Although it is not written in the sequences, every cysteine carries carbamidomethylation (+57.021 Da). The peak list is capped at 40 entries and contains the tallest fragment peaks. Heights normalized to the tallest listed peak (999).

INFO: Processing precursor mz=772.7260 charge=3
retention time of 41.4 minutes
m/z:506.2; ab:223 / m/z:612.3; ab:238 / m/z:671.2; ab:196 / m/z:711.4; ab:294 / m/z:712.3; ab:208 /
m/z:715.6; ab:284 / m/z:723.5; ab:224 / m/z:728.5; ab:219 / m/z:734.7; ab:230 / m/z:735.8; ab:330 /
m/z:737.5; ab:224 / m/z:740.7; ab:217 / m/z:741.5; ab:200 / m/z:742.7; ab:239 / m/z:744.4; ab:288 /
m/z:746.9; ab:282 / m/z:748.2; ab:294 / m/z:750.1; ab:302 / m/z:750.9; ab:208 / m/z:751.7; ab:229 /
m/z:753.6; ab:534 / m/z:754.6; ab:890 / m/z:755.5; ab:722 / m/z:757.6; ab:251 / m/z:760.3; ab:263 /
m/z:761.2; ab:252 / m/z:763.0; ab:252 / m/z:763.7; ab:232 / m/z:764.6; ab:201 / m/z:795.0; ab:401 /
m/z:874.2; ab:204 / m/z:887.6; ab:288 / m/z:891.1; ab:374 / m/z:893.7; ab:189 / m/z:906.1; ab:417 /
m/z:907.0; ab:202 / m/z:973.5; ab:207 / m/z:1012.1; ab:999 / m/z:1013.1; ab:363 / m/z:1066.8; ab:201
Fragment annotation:
506.2: y4
711.4: b7-NH3 or y19(3+)
728.5: b7
746.9: y13(2+)
795.0: y14(2+)
887.6: y16(2+)
906.1: b17(2+)
1012.1: b19(2+)
1066.8: y19(2+)
Proposed peptide: IADENGKPRPAFSNALEPDFK
Match confidence: 90%
Lower-ranked matches: none close
Modified residues: none; Formula: C103H158N28O33; Calculated mass: 2315.1546 Da; Explained intensity: 27%; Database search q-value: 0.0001; Protein match: Dystroglycan 1 (Dag1, Q62165); Protein positions: 679-699; Order taken from the database: I1-A2, D3-N5, G6-K7, R9-E17, P18-D19, F20-K21

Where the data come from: Material from Mus musculus was analysed. The sample: material: pulmonary artery smooth muscle cells; treatment: hypoxia. Digestion was done with trypsin. Data acquired on Orbitrap Fusion ETD. Fragment masses are of low resolution, good to about 0.5 m/z.